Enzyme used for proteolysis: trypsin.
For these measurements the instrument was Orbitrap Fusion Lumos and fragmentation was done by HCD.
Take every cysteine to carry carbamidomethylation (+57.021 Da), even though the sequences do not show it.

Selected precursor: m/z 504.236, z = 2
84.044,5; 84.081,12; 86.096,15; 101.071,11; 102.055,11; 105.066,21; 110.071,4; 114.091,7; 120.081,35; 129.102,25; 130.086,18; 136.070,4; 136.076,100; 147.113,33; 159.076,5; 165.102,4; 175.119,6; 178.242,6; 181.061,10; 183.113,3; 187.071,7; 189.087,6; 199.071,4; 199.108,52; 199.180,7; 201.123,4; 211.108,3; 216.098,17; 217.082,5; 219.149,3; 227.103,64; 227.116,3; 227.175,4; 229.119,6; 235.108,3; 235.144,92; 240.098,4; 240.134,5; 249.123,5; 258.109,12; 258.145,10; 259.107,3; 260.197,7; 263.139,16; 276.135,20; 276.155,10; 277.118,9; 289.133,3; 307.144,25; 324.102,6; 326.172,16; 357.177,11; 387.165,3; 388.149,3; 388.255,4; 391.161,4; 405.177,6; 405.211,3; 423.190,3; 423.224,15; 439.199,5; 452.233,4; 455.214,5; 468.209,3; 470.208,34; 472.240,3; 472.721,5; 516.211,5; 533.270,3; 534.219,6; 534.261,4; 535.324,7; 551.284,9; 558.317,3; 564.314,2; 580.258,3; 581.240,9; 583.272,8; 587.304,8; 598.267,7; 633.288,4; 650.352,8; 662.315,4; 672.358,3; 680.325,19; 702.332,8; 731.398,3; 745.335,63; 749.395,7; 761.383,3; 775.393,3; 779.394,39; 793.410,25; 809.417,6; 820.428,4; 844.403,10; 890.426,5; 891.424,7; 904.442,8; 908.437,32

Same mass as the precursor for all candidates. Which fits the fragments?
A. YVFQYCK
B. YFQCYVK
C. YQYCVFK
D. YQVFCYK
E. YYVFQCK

Answer: A (YVFQYCK). Compare the matched b and y ions: 7 for A, 3 for B, 2 for C, 3 for D and 3 for E.

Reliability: 0.99
Ion assignments: [(136.076, "imm Y"), (235.144, "a2"), (745.335, "y5"), (120.081, "imm F"), (470.208, "y3"), (147.113, "y1"), (129.102, "y1-18"), (307.144, "y2"), (130.086, "y1-17"), (263.139, "b2"), (84.081, "imm K-17"), (101.071, "imm Q"), (844.403, "y6"), (581.240, "y4-17"), (598.267, "y4"), (84.044, "imm Q-17"), (439.199, "internal FQY"), (289.133, "y2-18"), (580.258, "y4-18")]